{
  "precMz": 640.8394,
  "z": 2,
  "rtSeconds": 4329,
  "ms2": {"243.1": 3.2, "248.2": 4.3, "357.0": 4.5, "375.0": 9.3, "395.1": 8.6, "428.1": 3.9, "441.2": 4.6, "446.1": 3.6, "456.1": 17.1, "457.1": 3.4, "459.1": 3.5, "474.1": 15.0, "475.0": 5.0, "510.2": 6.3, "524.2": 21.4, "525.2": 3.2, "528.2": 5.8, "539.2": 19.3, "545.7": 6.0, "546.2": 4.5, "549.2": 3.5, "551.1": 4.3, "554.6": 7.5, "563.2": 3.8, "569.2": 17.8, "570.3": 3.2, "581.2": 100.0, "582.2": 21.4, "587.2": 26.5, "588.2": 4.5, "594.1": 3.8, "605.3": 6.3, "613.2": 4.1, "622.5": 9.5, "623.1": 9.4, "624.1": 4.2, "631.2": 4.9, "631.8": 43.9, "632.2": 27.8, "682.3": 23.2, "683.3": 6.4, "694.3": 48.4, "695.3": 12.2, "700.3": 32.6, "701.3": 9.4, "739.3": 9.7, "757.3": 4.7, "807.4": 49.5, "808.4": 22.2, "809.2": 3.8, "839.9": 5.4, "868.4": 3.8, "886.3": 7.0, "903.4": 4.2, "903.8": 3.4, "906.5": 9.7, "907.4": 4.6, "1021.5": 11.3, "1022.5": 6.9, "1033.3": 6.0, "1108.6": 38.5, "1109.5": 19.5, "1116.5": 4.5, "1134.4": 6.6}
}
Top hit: TASDVLLGEFTK, probability 99%
Modified residues: none; Molecular formula: C57H93N13O20; Calculated monoisotopic mass: 1279.6660 Da; Bonds covered: 10 of 11; Order not shown by the fragments: T1-A2
Interpreted peaks: 248.2 y_2; 357.0 b_4-H2O; 375.0 b_4; 395.1 y_3; 446.1 a_5; 456.1 b_5-H2O; 474.1 b_5; 475.0 b_5 13C; 524.2 y_4; 525.2 y_4 13C; 563.2 y_5-H2O; 569.2 b_6-H2O; 570.3 b_6-H2O 13C; 581.2 y_5; 582.2 y_5 13C; 587.2 b_6; 588.2 b_6 13C; 631.8 parent-H2O²⁺; 682.3 b_7-H2O; 683.3 b_7-H2O 13C; 694.3 y_6; 695.3 y_6 13C; 700.3 b_7; 701.3 b_7 13C; 739.3 b_8-H2O; 757.3 b_8; 807.4 y_7; 808.4 y_7 13C; 868.4 b_9-H2O; 886.3 b_9; 906.5 y_8; 907.4 y_8 13C; 1021.5 y_9; 1022.5 y_9 13C; 1033.3 b_10; 1108.6 y_10; 1109.5 y_10 13C; 1116.5 b_11-H2O; 1134.4 b_11

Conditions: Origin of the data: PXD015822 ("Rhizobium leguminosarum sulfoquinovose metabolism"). Species of origin: Rhizobium cf. leguminosarum. Conditions of this sample: material: whole cell lysate; treatment: sulfoquinovose. Proteolytic enzyme: trypsin. Tandem mass spectra were obtained on LTQ Orbitrap Elite by means of CID fragmentation. Fragment m/z values are accurate only to about 0.5.